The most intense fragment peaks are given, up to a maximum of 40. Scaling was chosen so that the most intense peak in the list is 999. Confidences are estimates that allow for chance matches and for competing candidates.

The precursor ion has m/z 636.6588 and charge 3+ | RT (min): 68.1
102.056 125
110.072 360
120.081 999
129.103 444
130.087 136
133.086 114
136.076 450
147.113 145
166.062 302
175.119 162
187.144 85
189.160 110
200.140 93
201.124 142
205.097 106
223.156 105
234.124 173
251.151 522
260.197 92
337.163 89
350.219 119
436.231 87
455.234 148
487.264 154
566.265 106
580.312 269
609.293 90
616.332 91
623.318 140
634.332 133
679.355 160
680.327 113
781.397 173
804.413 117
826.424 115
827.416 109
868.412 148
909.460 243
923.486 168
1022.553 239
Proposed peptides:
1. [+57.0215]-VNTHGIFTISTASM[+15.9949]VEK 30%
2. VNTH[+57.0215]GIFTISTASM[+15.9949]VEK 5%
3. none of these 65%
The site of the modification is ambiguous.
Measured neutral mass: 1906.955 Da
What each peak is, taking the likeliest candidate: {"y1": 147.113, "y5": 609.293, "y6": 680.327, "y8": 868.412, "b5": 566.265, "b6": 679.355, "b7": 826.424, "y1-17": 130.087, "y6-64": 616.332, "y8-64": 804.413, "b8-18": 909.460, "b8-18^2": 455.234, "b9-18": 1022.553, "a1": 129.103, "int. IS": 201.124, "imm E": 102.056, "imm H": 110.072, "imm F": 120.081}

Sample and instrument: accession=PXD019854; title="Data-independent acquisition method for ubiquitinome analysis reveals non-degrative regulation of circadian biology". The sample under study is from Homo sapiens. Recorded for this sample: strain: U2OS; material: cells; treatment: MG132 (proteasome inhibitor); dose: 10 µM; time: 4 h; medium: DMEM with 10% fetal bovine serum; extract: diGly (K-ε-GG) antibody enrichment; fraction: pool P1. The enzyme used for digestion was trypsin. The instrument in this experiment was Q Exactive; ions were fragmented by HCD.